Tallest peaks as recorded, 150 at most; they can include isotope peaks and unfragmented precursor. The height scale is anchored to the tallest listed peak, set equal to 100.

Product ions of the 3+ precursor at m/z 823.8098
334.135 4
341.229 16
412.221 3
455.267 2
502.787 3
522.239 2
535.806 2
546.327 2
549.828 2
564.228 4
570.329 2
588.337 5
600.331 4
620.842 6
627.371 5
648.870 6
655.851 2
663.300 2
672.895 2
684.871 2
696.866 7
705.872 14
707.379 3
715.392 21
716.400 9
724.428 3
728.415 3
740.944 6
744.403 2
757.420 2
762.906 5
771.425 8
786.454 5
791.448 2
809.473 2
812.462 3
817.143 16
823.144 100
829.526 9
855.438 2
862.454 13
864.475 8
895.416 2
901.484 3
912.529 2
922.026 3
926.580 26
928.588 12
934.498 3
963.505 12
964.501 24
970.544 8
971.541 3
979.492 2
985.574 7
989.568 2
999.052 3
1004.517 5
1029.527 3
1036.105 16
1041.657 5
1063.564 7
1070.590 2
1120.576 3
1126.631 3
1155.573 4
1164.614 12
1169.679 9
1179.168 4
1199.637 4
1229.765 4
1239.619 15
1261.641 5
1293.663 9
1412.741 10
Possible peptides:
* IGEVTKIFTHNSTIVIKDVNLK, confident, 99%
Elemental formula: C112H189N29O33
Monoisotopic mass: 2468.4003 Da
Error: +3.0 ppm
Backbone bonds with an ion: 11 of 21
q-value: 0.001
Measured neutral mass: 2468.408 Da
Order taken from the database: I1-V4, K6-F8, S12-T13, I16-K17, V19-K22
Annotated peaks:
m/z 588.34: y5
m/z 829.53: y7
m/z 928.59: y8
m/z 1041.66: y9
m/z 1229.77: y11
m/z 740.94: y13++
m/z 791.45: y14++
m/z 985.57: y17++
m/z 1036.11: y18++
m/z 989.57: b9
m/z 1126.63: b10
m/z 620.84: b11++
m/z 771.43: b14++
m/z 999.05: b18++
m/z 570.33: y5-H2O
m/z 912.53: y16-H2O++
m/z 1169.68: y21-H2O++
m/z 724.43: b7-NH3
m/z 655.85: b12-NH3++
m/z 705.87: b13-H2O++
m/z 762.91: b14-NH3++

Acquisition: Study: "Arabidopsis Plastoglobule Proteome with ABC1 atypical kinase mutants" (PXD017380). The sample under study is from Arabidopsis thaliana. For digestion, trypsin was used. Instrument = Q Exactive.